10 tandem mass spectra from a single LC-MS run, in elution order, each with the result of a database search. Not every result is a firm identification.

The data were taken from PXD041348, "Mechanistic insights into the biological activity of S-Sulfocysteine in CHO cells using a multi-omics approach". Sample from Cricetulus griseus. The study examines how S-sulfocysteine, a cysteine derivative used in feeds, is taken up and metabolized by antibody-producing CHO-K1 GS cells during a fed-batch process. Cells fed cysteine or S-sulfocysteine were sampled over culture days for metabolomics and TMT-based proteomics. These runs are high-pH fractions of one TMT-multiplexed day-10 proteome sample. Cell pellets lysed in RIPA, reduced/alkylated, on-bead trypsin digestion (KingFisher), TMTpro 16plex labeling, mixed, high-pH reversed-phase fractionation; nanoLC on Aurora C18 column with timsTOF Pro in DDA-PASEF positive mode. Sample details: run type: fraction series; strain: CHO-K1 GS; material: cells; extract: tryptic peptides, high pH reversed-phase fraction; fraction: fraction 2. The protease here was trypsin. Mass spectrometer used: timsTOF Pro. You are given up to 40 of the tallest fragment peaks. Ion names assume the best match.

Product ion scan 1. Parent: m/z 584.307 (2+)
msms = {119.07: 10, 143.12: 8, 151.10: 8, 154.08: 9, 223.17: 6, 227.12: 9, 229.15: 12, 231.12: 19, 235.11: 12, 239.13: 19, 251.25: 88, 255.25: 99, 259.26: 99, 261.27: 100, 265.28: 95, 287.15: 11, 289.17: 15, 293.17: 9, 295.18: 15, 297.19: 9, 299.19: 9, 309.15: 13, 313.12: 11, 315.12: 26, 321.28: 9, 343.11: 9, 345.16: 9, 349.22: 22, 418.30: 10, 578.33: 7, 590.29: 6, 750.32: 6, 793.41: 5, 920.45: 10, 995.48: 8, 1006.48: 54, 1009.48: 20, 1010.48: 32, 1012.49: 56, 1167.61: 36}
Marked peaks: 590.29 = y5, 750.32 = y6 +C(cam), 418.30 = b1 +(tmtpro)-I, 578.33 = b2 +C(cam), 793.41 = b4 +SQ, 1167.61 = precursor
Call: (tmtpro)-IC(cam)SQAER - probable, 90%
Formula: C41[13C]7H83N13[15N]2O16S | Calculated mass: 1166.6038 Da | Bonds covered: 3 of 6 | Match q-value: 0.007 | Protein: Paired amphipathic helix protein Sin3a (Sin3a, G3H0F0) | Position in protein: 910-916 | Protein's organism: Cricetulus griseus

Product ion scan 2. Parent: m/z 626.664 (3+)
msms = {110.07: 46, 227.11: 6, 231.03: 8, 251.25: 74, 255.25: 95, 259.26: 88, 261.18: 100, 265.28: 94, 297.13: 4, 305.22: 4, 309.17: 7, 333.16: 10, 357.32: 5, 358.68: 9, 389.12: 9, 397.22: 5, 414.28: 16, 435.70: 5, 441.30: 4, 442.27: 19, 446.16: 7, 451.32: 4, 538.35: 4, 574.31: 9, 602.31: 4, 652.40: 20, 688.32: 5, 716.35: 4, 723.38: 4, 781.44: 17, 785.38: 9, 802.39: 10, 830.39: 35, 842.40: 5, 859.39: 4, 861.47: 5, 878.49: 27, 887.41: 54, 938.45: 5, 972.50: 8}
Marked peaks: 451.32 = y1 +K(tmtpro), 538.35 = y2 +S, 652.40 = y3 +N, 781.44 = y4 +E, 878.49 = y5 +P, 442.27 = b1 +(tmtpro)-H, 602.31 = b2 +C(cam), 716.35 = b3 +N, 358.68 = b3(2+), 830.39 = b4 +N, 887.41 = b5 +G, 861.47 = y5-NH3, 435.70 = b5-NH3(2+), 414.28 = a1, 574.31 = a2, 802.39 = a4, 389.12 = internal-C(cam)NN, 110.07 = immonium H, 305.22 = whole tag
Call: (tmtpro)-HC(cam)NNGIPENSK(tmtpro) - secure, 99%
Formula: C66[13C]14H130N20[15N]4O25S | Calculated mass: 1876.9711 Da | Bonds covered: 10 of 10 | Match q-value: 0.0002 | Protein: Niban apoptosis regulator 2 (Niban2, A0A8C2M9G1) | Position in protein: 193-203 | Protein's organism: Cricetulus griseus

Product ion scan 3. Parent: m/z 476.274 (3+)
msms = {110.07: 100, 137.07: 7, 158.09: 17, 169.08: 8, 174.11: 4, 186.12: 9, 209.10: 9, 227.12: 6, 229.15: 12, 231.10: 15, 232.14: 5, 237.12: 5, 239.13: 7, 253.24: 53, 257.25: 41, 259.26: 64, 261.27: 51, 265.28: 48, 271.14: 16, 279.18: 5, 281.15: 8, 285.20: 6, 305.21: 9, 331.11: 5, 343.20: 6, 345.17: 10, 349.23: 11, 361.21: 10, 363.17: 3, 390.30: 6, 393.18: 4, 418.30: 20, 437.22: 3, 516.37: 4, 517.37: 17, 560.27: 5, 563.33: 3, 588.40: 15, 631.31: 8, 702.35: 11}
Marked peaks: 232.14 = y2 +GR, 560.27 = y5 +NVD, 631.31 = y6 +A, 702.35 = y7 +A, 418.30 = b1 +(tmtpro)-I, 517.37 = b2 +V, 588.40 = b3 +A, 158.09 = y1-NH3, 390.30 = a1, 110.07 = immonium H, 305.21 = whole tag
Call: (tmtpro)-IVAHAANVDGR - secure, 99%
Formula: C55[13C]7H104N18[15N]2O18 | Calculated mass: 1425.8013 Da | Bonds covered: 7 of 10 | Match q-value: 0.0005

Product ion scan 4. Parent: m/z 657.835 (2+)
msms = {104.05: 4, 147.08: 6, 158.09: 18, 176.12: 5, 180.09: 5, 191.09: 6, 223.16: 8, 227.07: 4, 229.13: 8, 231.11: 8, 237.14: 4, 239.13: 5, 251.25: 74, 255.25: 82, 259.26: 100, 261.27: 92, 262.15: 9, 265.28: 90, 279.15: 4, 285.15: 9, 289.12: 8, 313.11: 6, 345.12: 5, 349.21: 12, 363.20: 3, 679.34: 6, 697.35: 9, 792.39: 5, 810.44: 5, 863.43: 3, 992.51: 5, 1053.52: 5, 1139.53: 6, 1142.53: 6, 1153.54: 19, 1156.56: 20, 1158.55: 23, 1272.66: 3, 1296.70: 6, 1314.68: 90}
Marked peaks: 262.15 = y2 +SR, 792.39 = y7, 697.35 = b4, 810.44 = b5 +L, 1053.52 = b7 +QD, 158.09 = y1-NH3, 679.34 = b4-H2O, 104.05 = immonium M
Call: (tmtpro)-SMSSLQDSR - probable, 90%
Formula: C46[13C]7H92N14[15N]2O20S | Calculated mass: 1313.6570 Da | Bonds covered: 4 of 8 | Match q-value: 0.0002

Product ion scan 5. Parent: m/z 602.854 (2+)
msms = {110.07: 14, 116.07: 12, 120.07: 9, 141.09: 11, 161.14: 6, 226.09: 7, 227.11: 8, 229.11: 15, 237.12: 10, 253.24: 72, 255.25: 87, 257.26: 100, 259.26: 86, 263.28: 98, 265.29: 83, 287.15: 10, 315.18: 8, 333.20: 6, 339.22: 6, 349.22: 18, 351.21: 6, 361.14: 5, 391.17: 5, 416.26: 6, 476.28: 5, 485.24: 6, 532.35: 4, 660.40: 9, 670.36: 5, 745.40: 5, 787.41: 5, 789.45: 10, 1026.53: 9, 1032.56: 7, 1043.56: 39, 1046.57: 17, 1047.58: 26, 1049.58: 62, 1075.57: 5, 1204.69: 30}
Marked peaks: 416.26 = y3 +LQR, 787.41 = y6 +NQE, 532.35 = b2 +(tmtpro)-LN, 660.40 = b3 +Q, 789.45 = b4 +E
Call: (tmtpro)-LNQELQR - probable, 85%
Formula: C45[13C]7H90N14[15N]2O16 | Calculated mass: 1203.6896 Da | Bonds covered: 4 of 6 | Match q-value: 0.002

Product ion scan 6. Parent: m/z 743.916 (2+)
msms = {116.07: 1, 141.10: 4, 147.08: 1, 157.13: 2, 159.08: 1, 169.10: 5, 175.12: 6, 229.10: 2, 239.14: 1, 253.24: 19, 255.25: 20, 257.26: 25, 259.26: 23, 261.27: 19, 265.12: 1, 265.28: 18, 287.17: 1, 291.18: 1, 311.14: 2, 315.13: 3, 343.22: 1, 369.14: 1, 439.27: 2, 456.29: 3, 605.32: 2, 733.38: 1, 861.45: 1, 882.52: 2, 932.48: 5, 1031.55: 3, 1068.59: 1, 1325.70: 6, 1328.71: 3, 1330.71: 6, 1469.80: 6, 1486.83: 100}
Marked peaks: 175.12 = y1 +R, 456.29 = y4 +PAL, 882.52 = y8, 1068.59 = y10 +GE, 605.32 = b3 +(tmtpro)-NGE, 733.38 = b4 +Q, 861.45 = b5 +Q, 932.48 = b6 +A, 1031.55 = b7 +V, 439.27 = y4-NH3, 1486.83 = precursor
Call: (tmtpro)-NGEQQAVPALR - probable, 90%
Formula: C57[13C]7H108N18[15N]2O20 | Calculated mass: 1485.8224 Da | Bonds covered: 7 of 10 | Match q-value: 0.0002

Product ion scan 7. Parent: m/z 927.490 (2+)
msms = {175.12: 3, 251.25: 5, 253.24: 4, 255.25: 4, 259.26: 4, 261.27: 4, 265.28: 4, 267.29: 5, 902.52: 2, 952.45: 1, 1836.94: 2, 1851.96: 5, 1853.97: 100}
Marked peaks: 175.12 = y1 +R, 952.45 = y8, 902.52 = b6, 1853.97 = precursor
Call: (tmtpro)-AVLAQDQYSEQAAR - uncertain, 60%

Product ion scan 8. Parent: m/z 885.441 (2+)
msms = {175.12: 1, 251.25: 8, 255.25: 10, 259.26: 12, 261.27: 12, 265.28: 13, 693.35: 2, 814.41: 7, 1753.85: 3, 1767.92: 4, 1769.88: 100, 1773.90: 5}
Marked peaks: 175.12 = y1 +R, 693.35 = b3 +(tmtpro)-C(cam)VE, 1769.88 = precursor
Call: (tmtpro)-C(cam)VEPYVQVSDNR - uncertain, 60%

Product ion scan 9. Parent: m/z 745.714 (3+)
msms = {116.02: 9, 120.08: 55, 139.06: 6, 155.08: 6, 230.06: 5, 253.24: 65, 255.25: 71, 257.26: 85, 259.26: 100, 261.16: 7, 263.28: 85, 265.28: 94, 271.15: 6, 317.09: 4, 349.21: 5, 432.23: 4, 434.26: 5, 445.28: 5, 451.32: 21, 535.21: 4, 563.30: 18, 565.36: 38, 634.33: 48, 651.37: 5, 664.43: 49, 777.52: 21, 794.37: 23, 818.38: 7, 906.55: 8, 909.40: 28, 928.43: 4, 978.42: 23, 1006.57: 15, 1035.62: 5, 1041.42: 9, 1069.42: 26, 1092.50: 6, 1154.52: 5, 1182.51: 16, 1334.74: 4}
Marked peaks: 451.32 = y1 +K(tmtpro), 565.36 = y2 +N, 664.43 = y3 +V, 777.52 = y4 +I, 906.55 = y5 +E, 434.26 = b1 +(tmtpro)-E, 563.30 = b2 +E, 634.33 = b3 +A, 794.37 = b4 +C(cam), 909.40 = b5 +D, 1069.42 = b6 +C(cam), 1182.51 = b7 +L, 1035.62 = y6-H2O, 1041.42 = a6, 120.08 = immonium F
Call: (tmtpro)-EEAC(cam)DC(cam)LFEIVNK(tmtpro) - secure, 99%
Formula: C84[13C]14H157N19[15N]4O31S2 | Calculated mass: 2234.1208 Da | Bonds covered: 12 of 12 | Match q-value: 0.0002 | Protein: Exportin-T (Xpot, G3H9J8) | Position in protein: 241-253 | Protein's organism: Cricetulus griseus

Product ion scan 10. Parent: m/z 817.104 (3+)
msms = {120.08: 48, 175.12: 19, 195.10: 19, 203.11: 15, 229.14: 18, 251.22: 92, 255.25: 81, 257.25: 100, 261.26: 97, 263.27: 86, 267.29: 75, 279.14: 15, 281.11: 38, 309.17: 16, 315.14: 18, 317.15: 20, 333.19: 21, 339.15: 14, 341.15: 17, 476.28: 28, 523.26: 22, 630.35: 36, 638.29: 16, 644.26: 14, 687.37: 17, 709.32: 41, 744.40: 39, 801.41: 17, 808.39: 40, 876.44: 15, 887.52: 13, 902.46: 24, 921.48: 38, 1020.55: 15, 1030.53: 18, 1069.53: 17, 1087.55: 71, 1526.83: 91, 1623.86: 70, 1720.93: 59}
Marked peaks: 887.52 = y5, 876.44 = b6, 120.08 = immonium F
Call: (tmtpro)-NAEGEATELITETFTSK(tmtpro) - uncertain, 60%
Probable second peptide in the scan: (tmtpro)-GGGPGGGGTQGAEEEPPPPLQAVLVADSFNR [z=4] - 175.12 = y1, 476.28 = b3, 523.26 = y4, 630.35 = b5, 638.29 = y5, 687.37 = b6, 709.32 = y6, 744.40 = b7, 801.41 = b8, 808.39 = y7, 902.46 = b9, 921.48 = y8, 1020.55 = y9, 1030.53 = b10, 1526.83 = y14, 1720.93 = y16